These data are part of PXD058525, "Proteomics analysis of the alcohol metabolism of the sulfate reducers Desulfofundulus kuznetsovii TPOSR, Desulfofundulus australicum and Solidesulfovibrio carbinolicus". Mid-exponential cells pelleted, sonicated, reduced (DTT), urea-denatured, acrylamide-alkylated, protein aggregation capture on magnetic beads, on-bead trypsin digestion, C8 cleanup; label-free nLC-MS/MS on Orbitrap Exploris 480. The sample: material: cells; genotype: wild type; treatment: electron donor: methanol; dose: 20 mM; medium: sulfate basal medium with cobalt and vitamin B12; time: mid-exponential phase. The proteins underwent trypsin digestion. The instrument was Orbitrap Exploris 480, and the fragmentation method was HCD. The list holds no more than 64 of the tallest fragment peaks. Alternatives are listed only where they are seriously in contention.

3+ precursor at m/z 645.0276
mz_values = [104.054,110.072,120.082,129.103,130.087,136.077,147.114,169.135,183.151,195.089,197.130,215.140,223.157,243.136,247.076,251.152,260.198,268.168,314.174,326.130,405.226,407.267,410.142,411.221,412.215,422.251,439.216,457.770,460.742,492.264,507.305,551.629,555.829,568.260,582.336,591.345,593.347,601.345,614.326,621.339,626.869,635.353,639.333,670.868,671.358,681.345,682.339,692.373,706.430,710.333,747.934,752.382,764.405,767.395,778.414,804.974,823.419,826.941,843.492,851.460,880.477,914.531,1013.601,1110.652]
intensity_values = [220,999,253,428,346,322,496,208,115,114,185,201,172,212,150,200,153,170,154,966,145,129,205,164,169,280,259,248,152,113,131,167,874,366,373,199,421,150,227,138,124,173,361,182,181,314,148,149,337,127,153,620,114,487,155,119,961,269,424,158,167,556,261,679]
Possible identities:
#1 MGHIELAAPVAHIWFLK: 99%
PTMs: none
Elemental formula: C93H141N23O20S
Precursor error: +8.6 ppm
Bonds covered: 16 of 16
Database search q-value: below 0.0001
Source protein: DNA-directed RNA polymerase subunit beta' (rpoC, A0A4P6HIE3)
Residues: 107-123
Order taken from the database: none
Peak annotations: 110.07 is imm H; 326.13 is b3; 823.42 is b8; 555.83 is y9(2+); 1110.65 is y9; 752.38 is b7; 914.53 is y7; 147.11 is y1; 129.10 is y1-H2O; 843.49 is y6; 593.35 is y4; 582.34 is y15(3+); 568.26 is b5; 130.09 is y1-NH3; 706.43 is y5; 681.35 is b6; 422.25 is y6(2+); 1013.60 is y8; 439.22 is b4; 120.08 is imm F; 457.77 is y7(2+); 614.33 is b12(2+); 104.05 is imm M; 243.14 is int IE; 169.14 is int PV-CO; 215.14 is int IE-CO; 251.15 is int HI; 591.35 is y10(2+); 197.13 is int PV; 670.87 is b13(2+); 223.16 is int HI-CO; 268.17 is int APV; 412.22 is b8(2+); 411.22 is a4; 314.17 is int ELA; 260.20 is y2; 747.93 is y13(2+); 460.74 is b9(2+); 601.35 is y16(3+); 405.23 is int PVAH; 507.31 is y8(2+); 407.27 is y3; 626.87 is y11(2+); 195.09 is int GH
Probable co-eluting peptide: MDYLQFSVMR [z=2] - 247.08 is b2; 410.14 is b3; 492.26 is y4; 639.33 is y5; 767.40 is y6; 880.48 is y7